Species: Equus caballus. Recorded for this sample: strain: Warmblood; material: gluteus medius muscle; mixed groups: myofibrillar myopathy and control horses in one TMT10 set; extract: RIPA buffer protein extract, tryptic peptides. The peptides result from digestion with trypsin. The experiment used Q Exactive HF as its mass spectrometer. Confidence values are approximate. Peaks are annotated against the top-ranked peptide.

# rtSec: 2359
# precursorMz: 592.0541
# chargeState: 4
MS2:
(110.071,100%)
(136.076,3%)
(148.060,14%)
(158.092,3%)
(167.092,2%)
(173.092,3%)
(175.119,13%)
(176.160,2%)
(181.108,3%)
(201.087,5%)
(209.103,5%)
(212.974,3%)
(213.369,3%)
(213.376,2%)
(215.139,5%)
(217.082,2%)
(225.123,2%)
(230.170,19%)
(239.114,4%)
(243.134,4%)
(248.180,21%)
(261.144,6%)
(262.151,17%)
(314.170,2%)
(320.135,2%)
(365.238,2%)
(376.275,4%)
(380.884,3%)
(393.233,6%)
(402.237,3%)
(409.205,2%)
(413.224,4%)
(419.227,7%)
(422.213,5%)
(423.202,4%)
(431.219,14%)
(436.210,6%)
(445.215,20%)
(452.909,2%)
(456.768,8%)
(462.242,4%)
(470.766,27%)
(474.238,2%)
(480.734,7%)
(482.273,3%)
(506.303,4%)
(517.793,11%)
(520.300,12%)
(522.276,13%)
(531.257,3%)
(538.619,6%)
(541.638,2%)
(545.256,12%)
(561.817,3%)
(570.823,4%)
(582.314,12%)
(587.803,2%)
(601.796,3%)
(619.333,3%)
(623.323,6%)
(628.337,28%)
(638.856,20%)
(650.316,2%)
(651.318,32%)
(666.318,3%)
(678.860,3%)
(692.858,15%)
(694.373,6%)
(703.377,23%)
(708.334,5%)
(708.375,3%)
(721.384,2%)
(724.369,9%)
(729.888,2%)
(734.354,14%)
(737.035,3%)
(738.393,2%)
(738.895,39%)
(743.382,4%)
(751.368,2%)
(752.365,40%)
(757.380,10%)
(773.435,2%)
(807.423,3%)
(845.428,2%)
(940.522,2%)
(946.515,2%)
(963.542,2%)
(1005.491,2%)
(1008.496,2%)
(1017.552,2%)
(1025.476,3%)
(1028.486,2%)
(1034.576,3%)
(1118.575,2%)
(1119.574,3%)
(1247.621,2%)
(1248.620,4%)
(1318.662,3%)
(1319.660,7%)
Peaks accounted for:
| m/z | ion |
|---|---|
| 175.119 | y1 +R |
| 262.151 | y2 +S |
| 963.542 | y6 |
| 482.273 | y6^2 |
| 1034.576 | y7 +A |
| 517.793 | y7^2 |
| 582.314 | y8^2 +E |
| 638.856 | y9^2 +L |
| 703.377 | y10^2 +E |
| 738.895 | y11^2 +A |
| 807.423 | y12^2 +H |
| 538.619 | y12^3 |
| 393.233 | b1 +(+229.16)-Y |
| 522.276 | b2 +E |
| 651.318 | b3 +E |
| 752.365 | b4 +T |
| 445.215 | b5^2 +H |
| 480.734 | b6^2 +A |
| 545.256 | b7^2 +E |
| 601.796 | b8^2 +L |
| 666.318 | b9^2 +E |
| 158.092 | y1-NH3 |
| 946.515 | y6-NH3 |
| 1017.552 | y7-NH3 |
| 694.373 | y10-H2O^2 |
| 729.888 | y11-H2O^2 |
| 734.354 | b4-H2O |
| 436.210 | b5-H2O^2 |
| 365.238 | a1 |
| 623.323 | a3 |
| 724.369 | a4 |
| 587.803 | p-NH3^4 |
| 173.092 | int. AE-CO |
| 181.108 | int. HA-CO |
| 201.087 | int. AE |
| 209.103 | int. HA |
| 215.139 | int. EL-CO |
| 217.082 | int. ES |
| 225.123 | int. EL-H2O |
| 239.114 | int. TH |
| 243.134 | int. EL |
| 314.170 | int. AEL |
| 110.071 | imm(H) |
| 136.076 | imm(Y) |
| 230.170 | cleaved tag |
Rank 1: (+229.16)-YEETHAELEASQK(+229.16)ESR (99%)
Mods: a TMT 6/10/11-plex tag on the N-terminus and a TMT 6/10/11-plex tag on K13; Elemental formula: C95[13C]8H163N25[15N]2O36; Calculated mass: 2364.1963 Da; Precursor error: -3.8 ppm; Cleavages seen: 12 of 15; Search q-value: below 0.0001; Protein: Myosin-1 (MYH1, Q8MJV0); Species: Equus caballus